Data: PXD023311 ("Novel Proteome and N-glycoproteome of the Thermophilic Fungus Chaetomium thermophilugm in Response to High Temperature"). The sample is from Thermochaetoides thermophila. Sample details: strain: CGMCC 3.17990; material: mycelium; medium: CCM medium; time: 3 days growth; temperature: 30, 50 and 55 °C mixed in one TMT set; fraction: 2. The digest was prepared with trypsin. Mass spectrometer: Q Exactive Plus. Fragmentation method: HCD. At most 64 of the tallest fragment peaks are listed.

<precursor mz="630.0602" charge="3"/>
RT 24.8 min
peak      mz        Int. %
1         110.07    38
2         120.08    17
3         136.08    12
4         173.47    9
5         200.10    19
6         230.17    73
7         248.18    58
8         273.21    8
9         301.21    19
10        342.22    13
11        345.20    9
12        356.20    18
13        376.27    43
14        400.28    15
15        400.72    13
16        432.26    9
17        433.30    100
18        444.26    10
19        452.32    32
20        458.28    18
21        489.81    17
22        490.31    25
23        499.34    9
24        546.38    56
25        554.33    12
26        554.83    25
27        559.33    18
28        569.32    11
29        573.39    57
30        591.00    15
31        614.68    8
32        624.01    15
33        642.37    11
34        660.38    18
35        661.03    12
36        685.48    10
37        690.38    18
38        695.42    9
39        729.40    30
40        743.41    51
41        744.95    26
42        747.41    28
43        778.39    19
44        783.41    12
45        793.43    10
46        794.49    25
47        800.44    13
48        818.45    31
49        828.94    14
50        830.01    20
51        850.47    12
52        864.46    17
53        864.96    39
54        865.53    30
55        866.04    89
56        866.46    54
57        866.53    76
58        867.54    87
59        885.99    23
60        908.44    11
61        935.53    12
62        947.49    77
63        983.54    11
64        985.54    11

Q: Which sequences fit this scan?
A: (+229.16)-AVVEDLEGLK(+229.16)K(+229.16) (confidence 99%)

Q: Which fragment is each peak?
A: {"y1": 376.27, "y4^2": 452.32, "y6^2": 573.39, "y8^2": 695.42, "y9^2": 744.95, "y10^2": 794.49, "b1": 301.21, "b2": 400.28, "b3": 499.34, "b5": 743.41, "b7": 985.54, "a1": 273.21, "tag ion": 230.17}

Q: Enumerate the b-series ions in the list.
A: b1, b2, b3, b5 and b7.